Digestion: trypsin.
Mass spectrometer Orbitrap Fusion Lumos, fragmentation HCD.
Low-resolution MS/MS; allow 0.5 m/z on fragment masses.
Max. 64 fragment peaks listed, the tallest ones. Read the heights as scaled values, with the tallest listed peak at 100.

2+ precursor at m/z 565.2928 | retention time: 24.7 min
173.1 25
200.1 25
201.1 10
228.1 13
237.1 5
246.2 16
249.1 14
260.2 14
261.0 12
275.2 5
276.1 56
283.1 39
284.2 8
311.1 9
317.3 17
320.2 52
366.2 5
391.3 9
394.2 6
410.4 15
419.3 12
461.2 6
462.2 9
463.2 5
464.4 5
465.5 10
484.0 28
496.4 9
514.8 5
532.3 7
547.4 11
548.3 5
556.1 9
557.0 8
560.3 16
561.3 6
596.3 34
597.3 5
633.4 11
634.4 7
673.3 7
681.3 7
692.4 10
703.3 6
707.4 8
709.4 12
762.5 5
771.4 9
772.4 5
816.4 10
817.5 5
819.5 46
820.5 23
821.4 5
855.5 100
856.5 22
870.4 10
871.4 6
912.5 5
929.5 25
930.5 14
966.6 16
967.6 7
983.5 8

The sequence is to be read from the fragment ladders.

The precursor at m/z 565.2928, charge 2+, has a neutral mass of 1128.571 Da.

y ions in order from the C-terminus, measured from water plus a proton (19.018):
y2 260.2: +241.2 = maybe K/Q + L/I; order not shown
y4 496.4: +236.2 = maybe H + V; order not shown
y5 633.4: +137.0 = H
y6 762.5: +129.1 = E
y7 819.5: +57.0 = G
y8 966.6: +147.1 = F
Gap from the last y ion to MH+: 163.0 = Y

Beginning at a proton (1.007), read the b ions from the N-terminus:
b2 311.1: +310.1 = maybe F + Y, or M(+15.99) + Y; order not shown
b? 771.4: +460.3 = a gap of unknown composition
b? 870.4: +99.0 = V
b? 983.5: +113.1 = L/I
MH+ - H2O - last b ion: 128.1 = K/Q

Joining the ladders at b 771.4 and y 496.4: 137.2 = H

This spectrum was matched to YFGEHHVLK, which has a computed mass of 1128.572 Da. Caveat: nothing in these steps tells L from I or K from Q.

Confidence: 99%
Fragment matches: 260.2 (y2), 283.1 (a2), 311.1 (b2), 317.3 (y5^2), 410.4 (y7^2), 484.0 (y8^2), 496.4 (y4), 556.1 (precursor-H2O^2), 633.4 (y5), 762.5 (y6), 771.4 (b6), 772.4 (b6 iso1), 819.5 (y7), 820.5 (y7 iso1), 870.4 (b7), 871.4 (b7 iso1), 966.6 (y8), 967.6 (y8 iso1), 983.5 (b8)